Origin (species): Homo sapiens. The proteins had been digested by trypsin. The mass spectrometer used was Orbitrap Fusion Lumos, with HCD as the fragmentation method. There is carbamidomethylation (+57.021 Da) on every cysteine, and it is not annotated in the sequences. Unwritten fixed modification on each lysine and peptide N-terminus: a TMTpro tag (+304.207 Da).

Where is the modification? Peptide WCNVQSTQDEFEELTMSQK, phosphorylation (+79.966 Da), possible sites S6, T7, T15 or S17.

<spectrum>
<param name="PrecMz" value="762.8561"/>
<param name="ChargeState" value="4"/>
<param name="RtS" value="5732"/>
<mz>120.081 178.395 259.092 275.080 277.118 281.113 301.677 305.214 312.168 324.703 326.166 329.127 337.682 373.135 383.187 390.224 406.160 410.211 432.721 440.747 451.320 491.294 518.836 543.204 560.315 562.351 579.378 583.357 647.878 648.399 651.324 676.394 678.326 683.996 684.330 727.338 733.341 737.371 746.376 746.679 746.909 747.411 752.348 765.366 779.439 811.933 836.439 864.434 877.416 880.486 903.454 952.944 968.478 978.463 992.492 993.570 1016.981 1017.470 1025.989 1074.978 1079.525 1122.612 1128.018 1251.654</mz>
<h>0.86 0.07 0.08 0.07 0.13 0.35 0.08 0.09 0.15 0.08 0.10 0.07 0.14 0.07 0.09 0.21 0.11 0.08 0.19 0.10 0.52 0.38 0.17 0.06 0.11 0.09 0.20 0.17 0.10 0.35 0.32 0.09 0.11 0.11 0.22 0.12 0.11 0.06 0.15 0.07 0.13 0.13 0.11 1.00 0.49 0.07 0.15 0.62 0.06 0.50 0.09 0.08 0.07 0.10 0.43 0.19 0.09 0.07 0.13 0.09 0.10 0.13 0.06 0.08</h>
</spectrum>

Site assignment: S17 (WCNVQSTQDEFEELTMS(+79.97)QK). y3+ at 746.376 and y4+ at 877.416 can be explained by S17 but not by T15. With the modification on S17 there is a fit to y3+ at 746.376, y4+ at 877.416 and y5+ at 978.463; with it on T7 there is not. ion(s): y3+ at 746.376, y5+ at 978.463 and b6+ at 1079.525 | fits: S17 | does not fit: S6.

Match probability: 99%
Fragment matches: 120.081 = F immonium, 259.092 = internal EE, 275.080 = internal CN, 277.118 = internal EF, 305.214 = tag ion, 324.703 = y3-H3PO4++, 373.135 = internal QDE, 390.224 = y4-H3PO4++, 406.160 = internal EFE, 440.747 = y5-H3PO4++, 451.320 = y1+, 491.294 = b1+, 562.351 = y2-NH3+, 579.378 = y2+, 648.399 = y3-H3PO4+, 651.324 = b2+, 737.371 = a3+, 746.376 = y3+, 765.366 = b3+, 779.439 = y4-H3PO4+, 836.439 = a4+, 864.434 = b4+, 877.416 = y4+, 880.486 = y5-H3PO4+, 978.463 = y5+, 992.492 = b5+, 993.570 = y6-H3PO4+, 1079.525 = b6+, 1122.612 = y7-H3PO4+, 1251.654 = y8-H3PO4+